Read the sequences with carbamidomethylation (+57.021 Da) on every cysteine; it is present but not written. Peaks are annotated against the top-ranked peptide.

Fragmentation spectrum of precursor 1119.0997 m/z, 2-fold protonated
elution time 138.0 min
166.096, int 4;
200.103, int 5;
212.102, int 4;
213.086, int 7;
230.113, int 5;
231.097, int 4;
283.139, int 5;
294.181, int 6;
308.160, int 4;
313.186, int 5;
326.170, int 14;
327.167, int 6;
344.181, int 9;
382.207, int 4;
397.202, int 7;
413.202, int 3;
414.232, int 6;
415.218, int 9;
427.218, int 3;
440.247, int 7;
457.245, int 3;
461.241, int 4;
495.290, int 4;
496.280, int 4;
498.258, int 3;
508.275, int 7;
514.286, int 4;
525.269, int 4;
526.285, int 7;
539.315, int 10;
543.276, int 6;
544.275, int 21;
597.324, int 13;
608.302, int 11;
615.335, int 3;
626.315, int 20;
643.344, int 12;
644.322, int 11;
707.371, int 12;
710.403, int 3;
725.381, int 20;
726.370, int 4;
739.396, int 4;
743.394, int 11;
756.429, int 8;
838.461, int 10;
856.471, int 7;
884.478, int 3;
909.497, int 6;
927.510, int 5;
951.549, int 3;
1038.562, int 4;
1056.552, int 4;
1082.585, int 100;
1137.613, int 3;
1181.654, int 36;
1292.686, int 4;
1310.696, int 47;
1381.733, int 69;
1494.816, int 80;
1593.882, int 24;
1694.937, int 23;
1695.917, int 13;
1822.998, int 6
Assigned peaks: 294.18 (y2 +FK), 457.25 (y3 +Y), 544.28 (y4 +S), 643.34 (y5 +V), 756.43 (y6 +L), 884.48 (y7 +Q), 1082.59 (y9 +PT), 1181.65 (y10 +V), 1310.70 (y11 +E), 1381.73 (y12 +A), 1494.82 (y13 +L), 1593.88 (y14 +V), 1694.94 (y15 +T), 1823.00 (y16 +Q), 231.10 (b2 +ET), 344.18 (b3 +L), 415.22 (b4 +A), 543.28 (b5 +Q), 644.32 (b6 +T), 743.39 (b7 +V), 856.47 (b8 +L), 927.51 (b9 +A), 1056.55 (b10 +E), 739.40 (y6-NH3), 1292.69 (y11-H2O), 213.09 (b2-H2O), 326.17 (b3-H2O), 397.20 (b4-H2O), 525.27 (b5-H2O), 626.32 (b6-H2O), 725.38 (b7-H2O), 726.37 (b7-NH3), 838.46 (b8-H2O), 909.50 (b9-H2O), 1137.61 (b11-H2O), 200.10 (internal AQ), 212.10 (internal QT-H2O), 230.11 (internal QT), 313.19 (internal LAQ), 327.17 (internal PTQ), 414.23 (internal TLAQ), 427.22 (internal EVPT), 440.25 (internal PTQL), 539.32 (internal PTQLV)
ID: ETLAQTVLAEVPTQLVSYFK [99%]
PTMs: none; Molecular formula: C103H165N23O32; Precursor error: -6.4 ppm; Explained intensity: 85%; Protein: Copine-1 (LOC100756430, A0A9J7H1G1); Taxon: Cricetulus griseus; Precursor neutral mass: 2236.185 Da

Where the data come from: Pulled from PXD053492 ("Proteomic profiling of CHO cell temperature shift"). Source organism: Cricetulus griseus. The sample: strain: CHO-K1 (monoclonal antibody producing); material: cells; medium: SFM-II; treatment: temperature shift to 31 °C. enzyme=trypsin. Fragmentation: HCD; instrument: Orbitrap Eclipse.